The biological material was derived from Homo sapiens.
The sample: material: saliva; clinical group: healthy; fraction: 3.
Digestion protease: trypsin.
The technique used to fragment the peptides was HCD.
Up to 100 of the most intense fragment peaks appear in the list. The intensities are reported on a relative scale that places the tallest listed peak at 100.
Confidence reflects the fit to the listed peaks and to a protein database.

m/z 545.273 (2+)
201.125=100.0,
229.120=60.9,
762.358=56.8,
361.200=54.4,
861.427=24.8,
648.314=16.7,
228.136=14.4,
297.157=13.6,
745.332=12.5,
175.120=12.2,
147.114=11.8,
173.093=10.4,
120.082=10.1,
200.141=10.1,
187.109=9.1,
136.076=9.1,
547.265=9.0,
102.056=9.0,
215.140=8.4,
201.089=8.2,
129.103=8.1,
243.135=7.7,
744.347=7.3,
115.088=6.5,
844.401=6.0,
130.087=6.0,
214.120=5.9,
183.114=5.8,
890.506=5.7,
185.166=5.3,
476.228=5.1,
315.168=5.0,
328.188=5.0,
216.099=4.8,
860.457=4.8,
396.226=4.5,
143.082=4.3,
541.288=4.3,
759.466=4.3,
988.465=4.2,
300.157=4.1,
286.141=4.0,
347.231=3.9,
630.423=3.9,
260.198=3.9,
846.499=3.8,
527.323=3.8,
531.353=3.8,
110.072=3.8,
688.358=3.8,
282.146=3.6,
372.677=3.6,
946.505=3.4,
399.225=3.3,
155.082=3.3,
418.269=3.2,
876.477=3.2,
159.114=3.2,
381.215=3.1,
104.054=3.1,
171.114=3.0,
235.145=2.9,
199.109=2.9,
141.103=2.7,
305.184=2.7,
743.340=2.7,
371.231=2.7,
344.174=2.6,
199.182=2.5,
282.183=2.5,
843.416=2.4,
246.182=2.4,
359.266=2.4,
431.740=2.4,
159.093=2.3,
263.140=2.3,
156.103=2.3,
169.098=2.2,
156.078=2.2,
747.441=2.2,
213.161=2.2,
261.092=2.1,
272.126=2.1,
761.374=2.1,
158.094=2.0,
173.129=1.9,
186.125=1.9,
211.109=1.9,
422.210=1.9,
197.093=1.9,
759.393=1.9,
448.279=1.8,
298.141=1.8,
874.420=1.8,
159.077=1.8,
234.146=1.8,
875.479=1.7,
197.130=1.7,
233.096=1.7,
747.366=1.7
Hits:
1) DLVNTAN(+0.98)WR - secure
Chemical formula: C47H72N14O16
Cleavages seen: 7 of 8
Species: Homo sapiens
Precursor neutral mass: 1088.531 Da
Residues the ladder does not order: D1-L2
Peak identities: 175.120: y1 | 361.200: y2 | 476.228: y3 | 547.265: y4 | 648.314: y5 | 762.358: y6 | 861.427: y7 | 229.120: b2 | 328.188: b3 | 158.094: y1-NH3 | 344.174: y2-NH3 | 744.347: y6-H2O | 745.332: y6-NH3 | 372.677: y6-H2O++ | 843.416: y7-H2O | 844.401: y7-NH3 | 422.210: y7-H2O++ | 211.109: b2-H2O | 201.125: a2 | 155.082: internal TA-H2O | 173.093: internal TA | 185.166: internal LV-CO | 186.125: internal VN-CO | 213.161: internal LV | 214.120: internal VN | 216.099: internal NT | 297.157: internal VNT-H2O | 315.168: internal VNT | 159.093: W immonium